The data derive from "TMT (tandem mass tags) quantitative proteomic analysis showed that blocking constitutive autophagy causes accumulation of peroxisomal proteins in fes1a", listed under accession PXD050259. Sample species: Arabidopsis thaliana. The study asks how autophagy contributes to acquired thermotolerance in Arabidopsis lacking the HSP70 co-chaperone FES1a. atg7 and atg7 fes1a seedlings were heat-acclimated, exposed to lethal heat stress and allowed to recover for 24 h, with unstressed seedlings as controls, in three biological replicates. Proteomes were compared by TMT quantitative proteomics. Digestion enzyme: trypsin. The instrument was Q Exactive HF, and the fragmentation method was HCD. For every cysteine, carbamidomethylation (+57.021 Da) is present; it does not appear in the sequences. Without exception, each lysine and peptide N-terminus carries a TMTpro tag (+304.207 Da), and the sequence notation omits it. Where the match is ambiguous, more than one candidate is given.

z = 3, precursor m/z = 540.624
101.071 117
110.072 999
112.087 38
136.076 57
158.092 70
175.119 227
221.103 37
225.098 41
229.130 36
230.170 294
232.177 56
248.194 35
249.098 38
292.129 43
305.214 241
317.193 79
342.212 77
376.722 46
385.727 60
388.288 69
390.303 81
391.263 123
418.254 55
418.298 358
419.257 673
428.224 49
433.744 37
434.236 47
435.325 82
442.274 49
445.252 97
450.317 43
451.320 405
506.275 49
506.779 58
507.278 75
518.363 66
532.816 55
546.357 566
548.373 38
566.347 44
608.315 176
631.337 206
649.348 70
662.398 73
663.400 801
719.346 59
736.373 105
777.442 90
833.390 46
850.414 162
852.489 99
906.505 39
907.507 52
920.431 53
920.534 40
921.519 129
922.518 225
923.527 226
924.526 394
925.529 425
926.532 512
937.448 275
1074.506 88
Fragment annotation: y1 +R (175.12); y3 +AA (317.19); y4 +Q (445.25); y5 +Y (608.32); y6 +Q (736.37); y7 +N (850.41); y8 +S (937.45); y9 +H (1074.51); b1 +L (418.30); b2 +Q (546.36); b3^2+ +H (342.21); b4^2+ +S (385.73); b6^2+ +NQ (506.78); y1-NH3 (158.09); y2-NH3 (229.13); y4-NH3 (428.22); y6-NH3 (719.35); y7-NH3 (833.39); b4-H2O^2+ (376.72); b5-H2O^2+ (433.74); b5-NH3^2+ (434.24); a1 (390.30); a2 (518.36); Imm-Q (101.07); Imm-H (110.07); Imm-R-NH3 (112.09); Imm-Y (136.08); cleaved tag (305.21)
Suggested sequence: LQHSNQYQAAR
Reliability: confident, 99%
Calculated monoisotopic mass: 1618.8500 Da | Bond coverage: 9 of 10 | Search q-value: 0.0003 | Observed mass: 1618.850 Da